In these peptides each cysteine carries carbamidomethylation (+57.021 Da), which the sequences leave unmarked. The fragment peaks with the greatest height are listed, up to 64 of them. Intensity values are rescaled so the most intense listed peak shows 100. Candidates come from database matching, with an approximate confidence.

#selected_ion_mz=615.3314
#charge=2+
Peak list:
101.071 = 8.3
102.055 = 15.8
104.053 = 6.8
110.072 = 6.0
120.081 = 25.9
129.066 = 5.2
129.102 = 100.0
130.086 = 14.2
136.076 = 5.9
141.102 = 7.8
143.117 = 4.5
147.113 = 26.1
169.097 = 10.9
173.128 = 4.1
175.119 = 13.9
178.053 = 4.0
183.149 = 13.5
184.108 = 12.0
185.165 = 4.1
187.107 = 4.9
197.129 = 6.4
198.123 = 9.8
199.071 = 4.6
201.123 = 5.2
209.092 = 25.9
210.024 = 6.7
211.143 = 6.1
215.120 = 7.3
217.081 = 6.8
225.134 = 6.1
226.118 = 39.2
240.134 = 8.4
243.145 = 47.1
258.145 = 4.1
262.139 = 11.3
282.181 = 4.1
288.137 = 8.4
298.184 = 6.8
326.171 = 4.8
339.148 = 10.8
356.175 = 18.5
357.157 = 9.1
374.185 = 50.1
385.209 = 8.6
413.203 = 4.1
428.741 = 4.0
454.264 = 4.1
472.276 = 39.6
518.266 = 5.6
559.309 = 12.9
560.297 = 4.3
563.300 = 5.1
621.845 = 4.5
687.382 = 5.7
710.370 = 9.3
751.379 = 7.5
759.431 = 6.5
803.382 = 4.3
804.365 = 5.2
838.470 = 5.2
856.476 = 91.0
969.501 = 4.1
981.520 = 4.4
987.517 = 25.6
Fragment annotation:
y1: 147.113
y2: 262.139
y4: 472.276
y5: 559.309
y7: 759.431
y8: 856.476
y8²⁺: 428.741
y9: 987.517
b2: 243.145
b3: 374.185
y1-H2O: 129.102
y1-NH3: 130.086
y4-H2O: 454.264
y8-H2O: 838.470
y9-H2O: 969.501
b2-H2O: 225.134
b2-NH3: 226.118
b3-H2O: 356.175
b3-NH3: 357.157
int SL-CO: 173.128
int PI-CO: 183.149
int SL: 201.123
int PI: 211.143
int PID: 326.171
int PSLS: 385.209
int SPID: 413.203
Imm-M: 104.053
Proposed peptide: NKMPSLSPIDK - 99%
Chemical formula: C53H92N14O17S; Mass error: -0.3 ppm; Backbone bonds with an ion: 7 of 10; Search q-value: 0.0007

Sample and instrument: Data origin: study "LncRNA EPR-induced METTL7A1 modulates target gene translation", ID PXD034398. Organism(s): Mus musculus. The study examines how the lncRNA EPR induces Mettl7a1 in mouse mammary gland cells and what METTL7A1 does in the cytoplasm. Mass spectrometry identified proteins co-purifying with FLAG-tagged METTL7A1 in NMuMG cells compared with mock cells, pointing to translation initiation factors and RNA-binding proteins. Digest: trypsin. Source instrument: Q Exactive.